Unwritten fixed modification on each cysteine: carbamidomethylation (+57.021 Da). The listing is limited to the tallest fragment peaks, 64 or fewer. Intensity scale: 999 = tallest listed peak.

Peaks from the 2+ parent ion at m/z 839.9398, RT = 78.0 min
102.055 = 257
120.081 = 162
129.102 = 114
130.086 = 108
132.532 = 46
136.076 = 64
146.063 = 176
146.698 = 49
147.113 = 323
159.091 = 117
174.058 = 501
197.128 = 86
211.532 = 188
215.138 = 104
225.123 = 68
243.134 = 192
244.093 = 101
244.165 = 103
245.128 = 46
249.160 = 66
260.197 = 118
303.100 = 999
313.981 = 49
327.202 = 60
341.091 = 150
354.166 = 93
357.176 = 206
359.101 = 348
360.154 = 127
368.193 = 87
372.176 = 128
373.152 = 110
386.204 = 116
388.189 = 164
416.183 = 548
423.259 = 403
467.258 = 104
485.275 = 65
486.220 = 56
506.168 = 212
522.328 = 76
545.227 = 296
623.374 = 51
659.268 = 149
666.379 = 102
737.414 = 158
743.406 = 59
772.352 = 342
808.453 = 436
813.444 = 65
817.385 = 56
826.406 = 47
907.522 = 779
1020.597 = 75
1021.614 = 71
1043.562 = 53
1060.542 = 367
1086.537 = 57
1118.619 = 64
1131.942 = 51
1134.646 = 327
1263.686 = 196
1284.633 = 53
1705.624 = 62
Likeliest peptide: [+42.0106]-MELENIVANTVYIK
Conf.: 99%
Other candidates: none close
Chemical formula: C75H123N17O24S; Calculated mass: 1677.8648 Da; Share of listed intensity explained: 71%; Bonds covered: 13 of 13; Protein match: G protein-coupled receptor kinase (LOC116288429, A0A6P8H432); Stretches of unproven order: none
Explained peaks: 303.100 b2, 907.522 y8, 416.183 b3, 174.058 b1, 808.453 y7, 423.259 y3, 772.352 b6, 1134.646 y10, 147.113 y1, 545.227 b4, 102.055 imm E, 357.176 int. LEN, 1263.686 y11, 243.134 int. EL, 146.063 a1, 388.189 a3, 737.414 y6, 659.268 b5, 372.176 int. ELE, 260.197 y2, 386.204 int. VANT, 129.102 y1-H2O, 130.086 y1-NH3, 215.138 int. EL-CO, 244.093 int. EN, 354.166 int. ELE-H2O, 522.328 y4, 1020.597 y9, 225.123 int. EL-H2O, 136.076 imm Y, 327.202 int. NIV, 486.220 int. ELEN, 623.374 y5

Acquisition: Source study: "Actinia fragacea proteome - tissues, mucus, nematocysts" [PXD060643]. Source organism: Actinia fragacea. Sample details: material: nematocysts; extract: SDT buffer protein extract, trypsin digest. enzyme=trypsin. These spectra were measured on Q Exactive HF.